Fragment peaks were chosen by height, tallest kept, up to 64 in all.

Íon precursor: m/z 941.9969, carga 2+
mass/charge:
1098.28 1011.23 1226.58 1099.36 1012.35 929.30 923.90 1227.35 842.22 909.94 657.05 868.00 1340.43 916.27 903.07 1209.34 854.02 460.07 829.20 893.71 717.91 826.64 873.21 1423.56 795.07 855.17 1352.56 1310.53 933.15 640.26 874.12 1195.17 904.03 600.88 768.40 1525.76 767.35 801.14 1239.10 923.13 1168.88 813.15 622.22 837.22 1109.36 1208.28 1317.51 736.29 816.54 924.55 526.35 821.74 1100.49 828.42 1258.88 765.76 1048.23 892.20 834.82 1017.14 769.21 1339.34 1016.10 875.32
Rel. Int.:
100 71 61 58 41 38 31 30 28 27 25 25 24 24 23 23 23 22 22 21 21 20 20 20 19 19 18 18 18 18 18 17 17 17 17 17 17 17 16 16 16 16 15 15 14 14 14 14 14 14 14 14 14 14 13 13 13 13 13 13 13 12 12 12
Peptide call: DAATNAIQSPLLDIGIDR (high, 99%)
Mass error: -0.2 ppm
Cleavages seen: 6 of 17
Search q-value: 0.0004
Protein: Uncharacterized protein (KP509_04G069200, A0A8T2UWI5)
Location: 358-375
Taxon: Ceratopteris richardii
Peaks accounted for: y4 at 460.07, b7 at 657.05, y7 at 801.14, y9 at 1011.23, y9 M+1 at 1012.35, y10 at 1098.28, y10 M+1 at 1099.36, y11 at 1226.58, b13 at 1310.53, b14 at 1423.56

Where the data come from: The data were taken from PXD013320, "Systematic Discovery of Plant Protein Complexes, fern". The sample was obtained from Ceratopteris richardii. The sample: run type: fraction series; material: frond extract; extract: native extract, size exclusion chromatography. Proteins were subjected to digestion with trypsin. Analysis was carried out on Orbitrap Fusion. Fragment masses are of low resolution, good to about 0.5 m/z.